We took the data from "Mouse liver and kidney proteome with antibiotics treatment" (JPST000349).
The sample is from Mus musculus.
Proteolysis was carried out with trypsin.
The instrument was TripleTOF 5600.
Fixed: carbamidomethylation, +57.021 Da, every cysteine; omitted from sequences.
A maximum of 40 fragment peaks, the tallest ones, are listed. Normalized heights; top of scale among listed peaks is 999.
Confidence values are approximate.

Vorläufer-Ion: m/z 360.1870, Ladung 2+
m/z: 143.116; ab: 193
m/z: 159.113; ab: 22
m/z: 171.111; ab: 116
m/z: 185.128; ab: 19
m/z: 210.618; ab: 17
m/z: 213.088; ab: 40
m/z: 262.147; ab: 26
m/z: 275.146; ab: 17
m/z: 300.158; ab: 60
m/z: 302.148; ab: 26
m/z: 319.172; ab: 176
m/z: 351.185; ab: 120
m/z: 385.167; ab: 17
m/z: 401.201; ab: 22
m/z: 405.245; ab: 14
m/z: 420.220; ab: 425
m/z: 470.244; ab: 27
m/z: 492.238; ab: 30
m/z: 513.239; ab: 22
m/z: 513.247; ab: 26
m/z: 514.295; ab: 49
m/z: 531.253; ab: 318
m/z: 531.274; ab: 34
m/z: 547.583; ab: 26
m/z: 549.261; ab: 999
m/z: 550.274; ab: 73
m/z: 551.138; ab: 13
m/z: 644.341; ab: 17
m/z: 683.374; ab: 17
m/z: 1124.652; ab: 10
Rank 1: GLETGSR
Posterior probability: 0.99
Mods: none; Formula: C28H50N10O12; Calculated mass: 718.3610 Da; Intensity explained: 84%; From protein: 4-hydroxyphenylpyruvate dioxygenase (Hpd, P49429); Stretches of unproven order: G1-L2, S6-R7
Matched peaks:
143.116  a2
171.111  b2
262.147  y2
300.158  b3
302.148  y3-NH3
319.172  y3
351.185  parent-H2O^2+
401.201  b4
420.220  y4
531.253  y5-H2O
549.261  y5
644.341  y6-H2O